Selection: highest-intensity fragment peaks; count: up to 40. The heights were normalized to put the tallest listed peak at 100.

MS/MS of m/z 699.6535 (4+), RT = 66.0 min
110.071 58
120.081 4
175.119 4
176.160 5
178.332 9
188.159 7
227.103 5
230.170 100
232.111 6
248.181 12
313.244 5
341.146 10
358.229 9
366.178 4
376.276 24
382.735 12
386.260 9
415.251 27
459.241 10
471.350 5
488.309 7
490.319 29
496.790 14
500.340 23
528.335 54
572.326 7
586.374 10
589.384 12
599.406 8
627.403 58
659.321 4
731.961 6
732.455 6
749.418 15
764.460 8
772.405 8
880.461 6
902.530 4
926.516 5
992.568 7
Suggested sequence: (tmt)-QGIVHLDLK(tmt)PENIMC(cam)VNK(tmt) 99%
Chemical formula: C115[13C]12H214N29[15N]3O33S2 | Precursor mass error: +1.5 ppm | Share of listed intensity explained: 83% | Cleavages seen: 12 of 17 | Protein match: Myosin light chain kinase, smooth muscle (MYLK, Q15746) | Position in protein: 1579-1596 | Organism: Homo sapiens | Observed mass: 2794.585 Da | Stretches of unproven order: L6-D7, L8-K9, P10-I13
Matched peaks:
mz,ion
110.071,H immonium
227.103,int PE
230.170,cleaved tag
341.146,int PEN
358.229,b1
366.178,int HLD
376.276,y1
382.735,b5²⁺
415.251,b2
471.350,int LK(tmt)
488.309,b9³⁺
490.319,y2
496.790,b7²⁺
500.340,a3
528.335,b3
586.374,int DLK(tmt)
589.384,y3
599.406,a4
627.403,b4
731.961,b9²⁺
749.418,y4
764.460,b5
880.461,y5
992.568,b7

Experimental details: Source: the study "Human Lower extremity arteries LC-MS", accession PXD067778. Organism of origin: Homo sapiens. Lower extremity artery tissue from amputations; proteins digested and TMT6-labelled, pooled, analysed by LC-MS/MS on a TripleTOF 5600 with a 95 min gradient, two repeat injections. Experimental condition: material: lower extremity artery. Protease: trypsin. Instrument = TripleTOF 5600; fragmentation = HCD.